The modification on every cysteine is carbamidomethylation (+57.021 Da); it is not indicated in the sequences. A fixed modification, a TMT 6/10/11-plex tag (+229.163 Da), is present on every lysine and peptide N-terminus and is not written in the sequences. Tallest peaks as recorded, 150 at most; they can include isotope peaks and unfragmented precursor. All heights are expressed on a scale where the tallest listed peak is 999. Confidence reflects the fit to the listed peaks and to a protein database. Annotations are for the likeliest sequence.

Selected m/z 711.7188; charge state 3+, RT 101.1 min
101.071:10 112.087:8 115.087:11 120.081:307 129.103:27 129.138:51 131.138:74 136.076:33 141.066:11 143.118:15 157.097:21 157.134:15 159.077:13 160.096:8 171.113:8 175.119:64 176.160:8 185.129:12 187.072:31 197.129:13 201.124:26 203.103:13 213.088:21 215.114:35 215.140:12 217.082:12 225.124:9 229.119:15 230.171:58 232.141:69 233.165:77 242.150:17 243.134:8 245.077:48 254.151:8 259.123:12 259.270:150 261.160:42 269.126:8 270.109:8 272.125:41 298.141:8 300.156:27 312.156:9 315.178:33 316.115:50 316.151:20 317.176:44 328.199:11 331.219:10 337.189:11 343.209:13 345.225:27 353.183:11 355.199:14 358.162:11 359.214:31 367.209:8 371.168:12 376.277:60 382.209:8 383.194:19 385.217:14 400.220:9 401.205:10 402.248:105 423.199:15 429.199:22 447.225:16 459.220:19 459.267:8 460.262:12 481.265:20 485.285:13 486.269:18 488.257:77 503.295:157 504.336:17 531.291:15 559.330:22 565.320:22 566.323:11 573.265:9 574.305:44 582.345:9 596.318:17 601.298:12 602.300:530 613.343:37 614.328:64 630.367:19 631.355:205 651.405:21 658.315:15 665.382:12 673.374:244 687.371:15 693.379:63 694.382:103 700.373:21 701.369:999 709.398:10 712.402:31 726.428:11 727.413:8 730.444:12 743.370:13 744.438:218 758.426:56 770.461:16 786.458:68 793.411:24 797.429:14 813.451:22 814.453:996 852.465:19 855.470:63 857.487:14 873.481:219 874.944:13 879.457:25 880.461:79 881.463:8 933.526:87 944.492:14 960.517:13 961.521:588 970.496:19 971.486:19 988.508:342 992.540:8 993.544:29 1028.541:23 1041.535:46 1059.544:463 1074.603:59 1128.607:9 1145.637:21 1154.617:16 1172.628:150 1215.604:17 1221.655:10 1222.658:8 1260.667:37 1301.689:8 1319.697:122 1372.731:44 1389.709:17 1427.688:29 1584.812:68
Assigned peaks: 175.119 -> y1 +R, 232.141 -> y2 +G, 345.225 -> y3 +L, 402.248 -> y4 +G, 503.295 -> y5 +T, 631.355 -> y6 +Q, 744.438 -> y7 +I, 873.481 -> y8 +E, 988.508 -> y9 +D, 1059.544 -> y10 +A, 1172.628 -> y11 +I, 1319.697 -> y12 +F, 359.214 -> b1 +E, 488.257 -> b2 +E, 602.300 -> b3 +N, 701.369 -> b4 +V, 814.453 -> b5 +L, 961.521 -> b6 +F, 1074.603 -> b7 +I, 1145.637 -> b8 +A, 1260.667 -> b9 +D, 1389.709 -> b10 +E, 215.114 -> y2-NH3, 328.199 -> y3-NH3, 385.217 -> y4-NH3, 485.285 -> y5-H2O, 486.269 -> y5-NH3, 613.343 -> y6-H2O, 614.328 -> y6-NH3, 726.428 -> y7-H2O, 727.413 -> y7-NH3, 855.470 -> y8-H2O, 970.496 -> y9-H2O, 971.486 -> y9-NH3, 1041.535 -> y10-H2O, 1154.617 -> y11-H2O, 1301.689 -> y12-H2O, 879.457 -> y16-NH3++, 797.429 -> b5-NH3, 944.492 -> b6-NH3, 1128.607 -> b8-NH3, 331.219 -> a1, 460.262 -> a2, 574.305 -> a3, 673.374 -> a4, 786.458 -> a5, 933.526 -> a6, 141.066 -> int TG-H2O, 143.118 -> int GL-CO, 157.134 -> int IA-CO, 159.077 -> int TG, 171.113 -> int GL, 185.129 -> int IA, 187.072 -> int AD, 215.140 -> int EI-CO, 217.082 -> int DE-CO, 225.124 -> int EI-H2O, 233.165 -> int LF-CO, 242.150 -> int IQ, 243.134 -> int EI, 245.077 -> int DE, 261.160 -> int LF, 300.156 -> int IAD, 316.115 -> int ADE, 358.162 -> int DEI, 400.220 -> int IQTG, 429.199 -> int IADE, 447.225 -> int FIAD, 101.071 -> Q immonium, 112.087 -> R-NH3 immonium, 120.081 -> F immonium, 230.171 -> tag ion, 129.138 -> tag reporter, 131.138 -> tag reporter
Candidate sequences: {"EENVLFIADEIQTGLGR": 0.99}
Mods: only the fixed ones | Chemical formula: C91[13C]4H154N23[15N]O31 | Mass error: +1.4 ppm | Intensity explained: 81% | Bond coverage: 16 of 16 | Source protein: Ornithine aminotransferase (rocD, P38021) | Position in protein: 221-237 | Species: Bacillus subtilis | Order taken from the database: none

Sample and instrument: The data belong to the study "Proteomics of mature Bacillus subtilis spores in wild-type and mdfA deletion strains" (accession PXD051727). The sample derives from Bacillus subtilis PY79. The sample: strain: PY79; material: mature spores; extract: high pH reversed-phase peptide fraction; fraction: 2. The digesting enzyme was trypsin. Spectra were acquired on Orbitrap Fusion.